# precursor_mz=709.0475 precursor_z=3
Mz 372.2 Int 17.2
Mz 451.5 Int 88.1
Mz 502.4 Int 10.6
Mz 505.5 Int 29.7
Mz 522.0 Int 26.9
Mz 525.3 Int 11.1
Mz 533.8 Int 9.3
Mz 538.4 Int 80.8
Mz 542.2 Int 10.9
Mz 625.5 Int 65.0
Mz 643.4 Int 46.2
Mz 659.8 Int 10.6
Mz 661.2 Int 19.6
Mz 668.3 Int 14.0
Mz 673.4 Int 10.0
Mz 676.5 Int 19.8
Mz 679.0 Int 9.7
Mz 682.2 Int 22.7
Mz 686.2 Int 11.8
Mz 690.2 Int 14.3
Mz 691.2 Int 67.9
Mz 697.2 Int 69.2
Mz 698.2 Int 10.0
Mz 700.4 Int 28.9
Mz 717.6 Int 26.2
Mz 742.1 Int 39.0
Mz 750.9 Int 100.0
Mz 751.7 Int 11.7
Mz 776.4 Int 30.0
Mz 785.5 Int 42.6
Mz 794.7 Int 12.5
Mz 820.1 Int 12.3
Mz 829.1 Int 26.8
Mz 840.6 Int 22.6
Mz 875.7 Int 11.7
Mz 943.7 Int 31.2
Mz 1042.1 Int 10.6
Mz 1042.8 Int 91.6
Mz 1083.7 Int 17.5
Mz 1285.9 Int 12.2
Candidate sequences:
1. [+304.2071]-SLPDPEVNEQSSSK[+304.2071]	almost certain, 99%
Mods: a TMTpro tag on the N-terminus and a TMTpro tag on K14
Elemental formula: C78[13C]14H151N19[15N]4O33
Monoisotopic mass: 2124.1196 Da
Matched intensity: 64%
Bonds covered: 8 of 13
Species: Homo sapiens
Termini: one end was not made by the enzyme
Marked peaks: {"451.5": "y1+", "505.5": "b2+", "522.0": "b7++", "538.4": "y2+", "542.2": "y7++", "625.5": "y3+", "643.4": "b9++", "717.6": "b4+", "742.1": "b11-H2O++", "750.9": "b11++", "785.5": "b12-H2O++", "794.7": "b12++", "829.1": "b13-H2O++", "840.6": "y5+", "943.7": "b6+", "1042.8": "b7+", "1083.7": "y7+", "1285.9": "b9+"}

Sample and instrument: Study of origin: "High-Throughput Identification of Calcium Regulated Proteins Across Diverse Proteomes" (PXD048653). Source organism: Homo sapiens. HEK293T lysate mixed with EGTA, CaCl2, MgCl2 or both, heated 42-62 °C, soluble fraction collected; reduced, alkylated, SP3 cleanup, LysC/trypsin digestion, TMTpro labelling, fractionation; Orbitrap Eclipse LC-MS/MS. Recorded for this sample: strain: HEK293T; material: cell lysate, soluble fraction after heating; treatment: thermal gradient 42-62 °C (PISA). The digest was prepared with trypsin. Acquisition: CID on Orbitrap Eclipse. Expect fragment mass errors of up to 0.5 m/z.